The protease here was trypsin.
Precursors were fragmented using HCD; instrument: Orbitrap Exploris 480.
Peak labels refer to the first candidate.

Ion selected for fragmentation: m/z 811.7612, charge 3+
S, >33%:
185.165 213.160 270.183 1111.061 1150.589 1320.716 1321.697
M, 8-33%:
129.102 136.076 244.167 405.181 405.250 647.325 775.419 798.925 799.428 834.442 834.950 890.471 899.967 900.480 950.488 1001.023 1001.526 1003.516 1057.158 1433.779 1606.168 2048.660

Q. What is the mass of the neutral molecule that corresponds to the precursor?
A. 2432.262 Da, from (m/z − 1.00728) × 3.

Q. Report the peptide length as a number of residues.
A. It has 22 residues.

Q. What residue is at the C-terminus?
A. Lysine, symbol K.

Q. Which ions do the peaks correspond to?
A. 244.167 y2 +PK; 647.325 y6; 775.419 y7 +K; 1003.516 y9 +LD; 1150.589 y10 +F; 1320.716 y12 +GI; 1433.779 y13 +I; 798.925 y14++ +Y; 834.442 y15++ +A; 899.967 y16++ +M; 950.488 y17++ +T; 1001.023 y18++ +T; 1111.061 y20++ +GY; 213.160 b2 +VL; 270.183 b3 +G; 129.102 y1-H2O; 185.165 a2; 405.181 int TTMA; 136.076 immonium Y; 799.428 y14++ M+1; 834.950 y15++ M+1; 1001.526 y18++ M+1

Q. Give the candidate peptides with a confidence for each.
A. VLGYTTMAYIGIFLDKAMSNPK
Est. probability: 0.99

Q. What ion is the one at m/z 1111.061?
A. The peak at m/z 1111.061 is the ion y20++, which here means the last 20 residues (GYTTMAYIGIFLDKAMSNPK), charge 2+.

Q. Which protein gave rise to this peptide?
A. Transcriptional regulator, AsnC family (Celly_0912, F0RDJ6, Cellulophaga lytica), residues 67 to 88.

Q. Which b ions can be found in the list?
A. b2 and b3.

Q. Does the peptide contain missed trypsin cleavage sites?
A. Yes; the enzyme missed 1, after K16.